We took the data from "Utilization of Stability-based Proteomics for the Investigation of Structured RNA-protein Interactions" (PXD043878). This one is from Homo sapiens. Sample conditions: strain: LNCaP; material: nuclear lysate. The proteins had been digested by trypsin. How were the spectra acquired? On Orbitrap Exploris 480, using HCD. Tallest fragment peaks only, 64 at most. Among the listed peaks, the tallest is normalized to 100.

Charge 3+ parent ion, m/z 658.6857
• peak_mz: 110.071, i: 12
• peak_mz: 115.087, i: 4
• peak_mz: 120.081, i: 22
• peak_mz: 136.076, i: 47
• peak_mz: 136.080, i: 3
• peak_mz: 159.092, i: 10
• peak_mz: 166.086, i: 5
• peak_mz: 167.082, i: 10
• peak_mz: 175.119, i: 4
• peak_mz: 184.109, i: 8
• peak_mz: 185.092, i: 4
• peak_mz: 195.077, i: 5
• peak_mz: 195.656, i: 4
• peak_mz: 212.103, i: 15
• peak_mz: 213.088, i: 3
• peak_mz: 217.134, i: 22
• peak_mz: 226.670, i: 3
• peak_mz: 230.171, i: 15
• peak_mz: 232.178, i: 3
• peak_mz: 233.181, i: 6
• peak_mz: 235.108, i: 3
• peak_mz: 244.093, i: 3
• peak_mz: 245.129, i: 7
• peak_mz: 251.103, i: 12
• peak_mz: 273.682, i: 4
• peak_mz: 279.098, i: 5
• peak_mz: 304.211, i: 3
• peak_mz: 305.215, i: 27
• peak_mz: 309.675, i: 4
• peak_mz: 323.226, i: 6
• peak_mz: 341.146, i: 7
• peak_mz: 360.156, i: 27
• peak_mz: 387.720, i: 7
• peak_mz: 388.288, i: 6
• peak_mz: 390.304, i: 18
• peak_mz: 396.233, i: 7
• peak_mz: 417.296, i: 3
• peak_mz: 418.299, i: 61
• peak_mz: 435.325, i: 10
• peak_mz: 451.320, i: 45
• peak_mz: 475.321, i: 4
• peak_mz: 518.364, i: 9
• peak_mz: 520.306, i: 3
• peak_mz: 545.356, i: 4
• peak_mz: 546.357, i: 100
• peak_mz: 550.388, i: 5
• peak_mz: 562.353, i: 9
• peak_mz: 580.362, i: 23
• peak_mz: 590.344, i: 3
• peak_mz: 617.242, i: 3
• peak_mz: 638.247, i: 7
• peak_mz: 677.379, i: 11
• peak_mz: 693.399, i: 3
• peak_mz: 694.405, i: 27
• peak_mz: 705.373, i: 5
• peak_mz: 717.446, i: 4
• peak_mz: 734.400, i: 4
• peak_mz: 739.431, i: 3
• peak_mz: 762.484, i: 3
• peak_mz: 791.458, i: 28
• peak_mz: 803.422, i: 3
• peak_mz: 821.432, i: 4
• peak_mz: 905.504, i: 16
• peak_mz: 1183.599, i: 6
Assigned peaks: {"F immonium": 120.081, "Y immonium": 136.076, "int PN-CO": 184.109, "int DP-CO": 185.092, "int PN": 212.103, "int DP": 213.088, "int PF-CO": 217.134, "int NE": 244.093, "int PF": 245.129, "int DY-CO": 251.103, "int DY": 279.098, "tag ion": 305.215, "int PNE": 341.146, "int PFD": 360.156, "y4-NH3++": 387.720, "a1": 390.304, "y4++": 396.233, "b1": 418.299, "y1": 451.320, "a2": 518.364, "b2": 546.357, "y2-H2O": 562.353, "y2": 580.362, "int PFDYD": 638.247, "y3-NH3": 677.379, "y3": 694.405, "y4": 791.458, "b5": 905.504, "b7": 1183.599}
Rank 1: [TMTpro]-LQPFDYDPNEK[TMTpro]
Posterior probability: 0.99
Close rivals: n/a
Modified residues: a TMTpro tag on the N-terminus and a TMTpro tag on K11
Chemical formula: C78[13C]14H138N16[15N]4O27
Precursor error: -2.0 ppm
Intensity explained: 77%
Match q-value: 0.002
Measured neutral mass: 1973.035 Da
Residues the ladder does not order: P3-D5, Y6-D7